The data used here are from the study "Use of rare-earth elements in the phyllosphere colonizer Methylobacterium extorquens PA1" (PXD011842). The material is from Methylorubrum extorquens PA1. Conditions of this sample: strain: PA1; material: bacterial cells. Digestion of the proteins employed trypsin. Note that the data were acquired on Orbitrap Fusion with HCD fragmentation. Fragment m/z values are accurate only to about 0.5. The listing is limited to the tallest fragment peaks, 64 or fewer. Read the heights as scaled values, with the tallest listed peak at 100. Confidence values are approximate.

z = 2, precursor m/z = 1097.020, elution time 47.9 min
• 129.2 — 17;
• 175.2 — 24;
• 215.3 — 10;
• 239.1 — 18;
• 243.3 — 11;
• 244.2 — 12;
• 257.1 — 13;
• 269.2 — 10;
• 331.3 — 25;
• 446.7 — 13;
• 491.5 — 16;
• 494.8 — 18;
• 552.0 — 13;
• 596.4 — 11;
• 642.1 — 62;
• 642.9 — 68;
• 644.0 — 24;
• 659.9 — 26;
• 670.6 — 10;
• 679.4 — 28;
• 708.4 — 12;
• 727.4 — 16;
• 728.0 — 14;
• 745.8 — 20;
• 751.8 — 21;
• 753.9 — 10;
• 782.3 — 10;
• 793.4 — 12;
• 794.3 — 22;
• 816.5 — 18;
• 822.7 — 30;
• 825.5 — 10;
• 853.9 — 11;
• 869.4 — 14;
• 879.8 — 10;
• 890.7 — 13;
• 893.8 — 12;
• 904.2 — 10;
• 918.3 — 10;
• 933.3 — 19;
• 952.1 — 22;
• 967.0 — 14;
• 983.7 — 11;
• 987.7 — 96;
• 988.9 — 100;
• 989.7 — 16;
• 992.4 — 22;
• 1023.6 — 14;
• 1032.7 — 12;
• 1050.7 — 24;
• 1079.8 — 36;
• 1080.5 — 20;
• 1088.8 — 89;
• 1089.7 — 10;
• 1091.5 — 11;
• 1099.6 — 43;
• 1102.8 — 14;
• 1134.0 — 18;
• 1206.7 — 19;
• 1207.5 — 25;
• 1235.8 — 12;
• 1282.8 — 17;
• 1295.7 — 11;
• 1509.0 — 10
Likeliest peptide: GQEAAGIVSYDDGVFHSERR
Assignment confidence: highly likely, 90%
Other candidates: none
Cleavages seen: 5 of 19
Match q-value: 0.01
Taxon: Methylorubrum extorquens
Labelled peaks: 987.7 (y(8)), 331.3 (y(2)), 175.2 (y(1)), 1206.7 (b(12)), 869.4 (y(15)(2+)), 1102.8 (y(9)), 708.4 (b(8)-H2O), 1091.5 (b(11))